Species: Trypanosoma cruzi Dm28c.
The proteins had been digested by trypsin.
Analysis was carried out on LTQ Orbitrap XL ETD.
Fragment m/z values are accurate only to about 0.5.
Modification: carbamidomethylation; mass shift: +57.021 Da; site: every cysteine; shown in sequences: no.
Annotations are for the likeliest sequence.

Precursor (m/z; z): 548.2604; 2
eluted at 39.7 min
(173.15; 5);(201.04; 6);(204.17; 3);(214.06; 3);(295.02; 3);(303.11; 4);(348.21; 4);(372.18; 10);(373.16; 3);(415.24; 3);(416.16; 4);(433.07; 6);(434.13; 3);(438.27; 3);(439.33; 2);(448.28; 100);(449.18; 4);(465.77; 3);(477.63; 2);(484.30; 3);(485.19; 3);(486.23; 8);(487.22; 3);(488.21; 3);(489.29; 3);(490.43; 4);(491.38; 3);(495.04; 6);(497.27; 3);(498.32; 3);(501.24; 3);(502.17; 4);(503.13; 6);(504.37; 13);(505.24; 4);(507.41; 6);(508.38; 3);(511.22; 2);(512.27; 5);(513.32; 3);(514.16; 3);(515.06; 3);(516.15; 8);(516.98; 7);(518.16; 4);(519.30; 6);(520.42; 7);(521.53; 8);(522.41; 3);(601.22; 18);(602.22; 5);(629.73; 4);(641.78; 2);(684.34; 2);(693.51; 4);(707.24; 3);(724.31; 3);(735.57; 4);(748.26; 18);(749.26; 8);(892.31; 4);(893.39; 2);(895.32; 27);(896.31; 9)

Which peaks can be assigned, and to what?
y2 +GK (204.17), y4 +PA (372.18), y5 +N (486.23), y6 +D (601.22), y7 +M[+15.9949] (748.26), y8 +F (895.32), y8++ (448.28), b2 +SL (201.04), b3 +F (348.21), b6 +M[+15.9949]DN (724.31), b8 +PA (892.31), b6-NH3 (707.24), a2 (173.15), y4 isotope (373.16), y5 isotope (487.22), y6 isotope (602.22), y7 isotope (749.26), b8 isotope (893.39), y8 isotope (896.31)

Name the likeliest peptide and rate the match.
SLFM[+15.9949]DNPAGK, probability 0.99

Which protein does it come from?
CCT-beta (TCDM_04540, V5BL37), residues 72 to 81.